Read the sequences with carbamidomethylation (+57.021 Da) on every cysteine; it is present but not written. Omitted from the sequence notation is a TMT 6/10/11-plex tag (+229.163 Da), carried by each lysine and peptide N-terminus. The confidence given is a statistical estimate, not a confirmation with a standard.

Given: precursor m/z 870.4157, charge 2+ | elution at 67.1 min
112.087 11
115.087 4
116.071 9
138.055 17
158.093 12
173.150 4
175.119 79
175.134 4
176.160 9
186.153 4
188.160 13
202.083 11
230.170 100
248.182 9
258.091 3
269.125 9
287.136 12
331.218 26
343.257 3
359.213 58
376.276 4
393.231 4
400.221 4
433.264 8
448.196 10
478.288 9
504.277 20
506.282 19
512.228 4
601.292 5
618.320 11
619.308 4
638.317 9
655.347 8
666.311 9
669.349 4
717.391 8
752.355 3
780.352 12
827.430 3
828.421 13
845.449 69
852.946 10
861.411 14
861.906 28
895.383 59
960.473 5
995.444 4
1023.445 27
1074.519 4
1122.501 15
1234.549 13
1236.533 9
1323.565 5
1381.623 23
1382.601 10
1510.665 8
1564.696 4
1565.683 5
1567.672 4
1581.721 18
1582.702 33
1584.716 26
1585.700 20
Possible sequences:
1) EFCNDQVNSLER	very strong
Molecular formula: C69[13C]4H115N20[15N]O26S
Explained intensity: 71%
Bond coverage: 9 of 11
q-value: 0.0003
Fragment annotation: 230.170 intact tag | 175.119 y1 | 845.449 y7 | 895.383 b5 | 359.213 b1 | 861.906 precursor-NH3++ | 1023.445 b6 | 331.218 a1 | 1381.623 y11 | 504.277 y4 | 506.282 b2 | 1122.501 b7 | 861.411 precursor-H2O++ | 1234.549 y10 | 828.421 y7-NH3 | 287.136 y2-NH3 | 780.352 b4 | 158.093 y1-NH3 | 618.320 y5 | 112.087 immonium R-NH3 | 202.083 int(NS) | 666.311 b3 | 478.288 a2 | 638.317 a3 | 717.391 y6 | 601.292 y5-NH3 | 960.473 y8 | 995.444 a6 | 1074.519 y9 | 400.221 y3-NH3 | 752.355 a4 | 827.430 y7-H2O

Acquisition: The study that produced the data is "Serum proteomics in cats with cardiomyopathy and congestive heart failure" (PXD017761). This sample is of Felis catus origin. Sample conditions: material: serum. The sample was digested using trypsin. The instrument used was Q Exactive.